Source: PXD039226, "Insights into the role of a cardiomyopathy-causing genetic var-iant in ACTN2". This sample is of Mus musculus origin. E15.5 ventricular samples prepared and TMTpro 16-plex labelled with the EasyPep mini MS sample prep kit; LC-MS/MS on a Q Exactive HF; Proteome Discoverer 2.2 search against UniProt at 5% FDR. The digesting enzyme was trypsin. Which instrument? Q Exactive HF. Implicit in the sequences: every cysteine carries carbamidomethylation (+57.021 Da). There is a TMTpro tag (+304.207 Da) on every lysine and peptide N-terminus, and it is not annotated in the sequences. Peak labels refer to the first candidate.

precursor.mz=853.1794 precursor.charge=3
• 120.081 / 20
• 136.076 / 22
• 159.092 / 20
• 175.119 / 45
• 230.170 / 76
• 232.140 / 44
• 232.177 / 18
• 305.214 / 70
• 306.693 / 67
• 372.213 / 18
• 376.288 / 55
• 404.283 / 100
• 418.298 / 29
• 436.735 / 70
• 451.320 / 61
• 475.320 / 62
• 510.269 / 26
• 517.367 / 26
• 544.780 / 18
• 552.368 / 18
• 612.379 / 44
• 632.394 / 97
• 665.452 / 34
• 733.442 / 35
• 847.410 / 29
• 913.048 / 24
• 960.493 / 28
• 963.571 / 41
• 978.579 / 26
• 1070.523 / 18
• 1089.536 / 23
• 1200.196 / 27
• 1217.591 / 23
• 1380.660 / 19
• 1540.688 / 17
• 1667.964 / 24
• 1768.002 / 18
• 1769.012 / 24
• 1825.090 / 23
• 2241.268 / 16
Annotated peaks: b1 at 404.283 | b3 at 632.394 | cleaved tag at 305.214 | y1 at 451.320 | a1 at 376.288 | y15^2 at 963.571 | b4 at 733.442 | y3 at 665.452 | b2 at 517.367 | y6 at 978.579 | y14^2 at 913.048 | y14 at 1825.090 | y2 at 552.368
Best match: VLDTPGPVLNLRPTDITK (probable)
Modified residues: only the fixed ones
Formula: C103[13C]14H199N25[15N]4O33
Share of listed intensity explained: 42%
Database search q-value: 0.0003
Organism: Mus musculus
Observed mass: 2556.516 Da
Residues the ladder does not order: P5-R12, P13-D15